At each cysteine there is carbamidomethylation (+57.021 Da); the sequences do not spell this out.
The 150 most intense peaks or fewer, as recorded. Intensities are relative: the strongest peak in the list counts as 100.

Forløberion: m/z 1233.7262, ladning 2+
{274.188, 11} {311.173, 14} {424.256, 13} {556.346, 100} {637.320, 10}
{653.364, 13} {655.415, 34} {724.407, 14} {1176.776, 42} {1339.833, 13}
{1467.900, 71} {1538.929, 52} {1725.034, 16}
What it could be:
1. TAQSVLAASVAGAYPLLVVVPNVVK [0.90]
Molecular formula: C114H192N28O32
Bond coverage: 7 of 24
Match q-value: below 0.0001
Neutral mass: 2465.438 Da
What each peak is:
- y5, 556.346
- y14, 1467.900
- y15, 1538.929
- y11, 1176.776
- y6, 655.415
- y17, 1725.034
- b8-H2O, 724.407
- internal VPN, 311.173
- b7-H2O, 653.364
- y12, 1339.833

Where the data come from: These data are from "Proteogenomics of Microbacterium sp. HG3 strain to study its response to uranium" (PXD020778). The sample originates from Microbacterium sp. Sample conditions: strain: HG3. Protein digestion was performed with trypsin. Instrument for these spectra: Q Exactive HF.